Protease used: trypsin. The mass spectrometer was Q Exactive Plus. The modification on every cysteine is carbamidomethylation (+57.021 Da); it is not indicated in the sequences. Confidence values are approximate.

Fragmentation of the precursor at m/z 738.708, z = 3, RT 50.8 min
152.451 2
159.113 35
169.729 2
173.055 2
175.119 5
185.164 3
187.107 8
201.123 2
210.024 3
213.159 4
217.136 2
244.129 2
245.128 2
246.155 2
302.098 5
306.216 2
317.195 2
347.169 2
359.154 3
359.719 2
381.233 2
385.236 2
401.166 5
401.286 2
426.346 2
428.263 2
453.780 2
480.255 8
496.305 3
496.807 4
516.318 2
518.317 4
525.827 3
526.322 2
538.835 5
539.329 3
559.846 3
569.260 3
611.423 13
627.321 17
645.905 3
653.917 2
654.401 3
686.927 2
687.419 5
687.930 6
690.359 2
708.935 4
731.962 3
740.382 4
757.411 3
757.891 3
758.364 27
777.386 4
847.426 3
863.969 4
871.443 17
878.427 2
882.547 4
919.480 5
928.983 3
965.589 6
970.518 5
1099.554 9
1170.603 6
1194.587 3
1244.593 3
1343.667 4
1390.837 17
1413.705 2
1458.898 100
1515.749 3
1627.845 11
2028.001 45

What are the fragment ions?
y1 +R: 175.119
y2 +A: 246.155
y3 +A: 317.195
y4 +Y: 480.255
y5 +F: 627.321
y6 +M: 758.364
y7 +L: 871.443
y8 +V: 970.518
y9 +E: 1099.554
y10 +A: 1170.603
y12 +DK: 1413.705
y13²⁺ +T: 757.891
y14 +I: 1627.845
y15²⁺ +V: 863.969
y18 +GDE: 2028.001
b2 +SV: 187.107
b3 +G: 244.129
b4 +D: 359.154
b12: 1244.593
b13 +V: 1343.667
y16-H2O²⁺: 919.480
b6-H2O: 569.260
a2: 159.113
int. GD: 173.055
int. VI-CO: 185.164
int. VI: 213.159
int. GDE: 302.098
int. VGDE: 401.166

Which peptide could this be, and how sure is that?
SVGDEVITDKAEVLMFYAAR (high, 99%)

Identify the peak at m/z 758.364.
The peak at m/z 758.364 is y6: the last 6 residues (MFYAAR), charge 1+.